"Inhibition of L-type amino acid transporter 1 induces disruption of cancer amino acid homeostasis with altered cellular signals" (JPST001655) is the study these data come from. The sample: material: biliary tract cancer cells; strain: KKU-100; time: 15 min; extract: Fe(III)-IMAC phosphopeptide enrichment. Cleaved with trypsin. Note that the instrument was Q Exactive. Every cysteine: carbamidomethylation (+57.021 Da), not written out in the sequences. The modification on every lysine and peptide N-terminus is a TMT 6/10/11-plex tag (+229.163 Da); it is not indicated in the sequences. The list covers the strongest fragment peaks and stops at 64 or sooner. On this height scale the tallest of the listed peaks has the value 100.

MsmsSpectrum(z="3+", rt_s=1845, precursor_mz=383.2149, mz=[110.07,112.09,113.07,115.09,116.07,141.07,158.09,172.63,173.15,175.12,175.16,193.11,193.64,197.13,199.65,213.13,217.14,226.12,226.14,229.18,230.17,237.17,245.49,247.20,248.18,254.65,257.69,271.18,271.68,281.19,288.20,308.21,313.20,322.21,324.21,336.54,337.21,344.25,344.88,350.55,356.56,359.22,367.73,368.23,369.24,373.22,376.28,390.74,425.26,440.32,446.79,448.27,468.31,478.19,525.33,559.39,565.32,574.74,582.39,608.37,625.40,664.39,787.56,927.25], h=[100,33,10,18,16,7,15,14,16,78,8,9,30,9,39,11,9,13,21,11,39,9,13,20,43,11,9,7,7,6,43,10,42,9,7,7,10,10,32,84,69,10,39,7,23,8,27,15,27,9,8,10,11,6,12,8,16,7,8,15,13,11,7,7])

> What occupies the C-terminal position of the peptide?
Arginine, symbol R.

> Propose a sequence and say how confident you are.
RVGT[Phospho]HIR
Estimated probability: 99%
Alternatives: n/a

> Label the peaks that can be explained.
110.07,imm H
112.09,imm R-NH3
158.09,y1-NH3
175.12,y1
193.64,b1^2+
213.13,y3^2+
230.17,cleaved tag
254.65,y4-H3PO4^2+
271.18,y2-NH3
271.68,b3^2+
288.20,y2
313.20,b4-H3PO4^2+
350.55,p-H3PO4^3+
425.26,y3
468.31,b2-NH3
525.33,b3-NH3
565.32,y5-H3PO4
625.40,b4-H3PO4
664.39,y6-H3PO4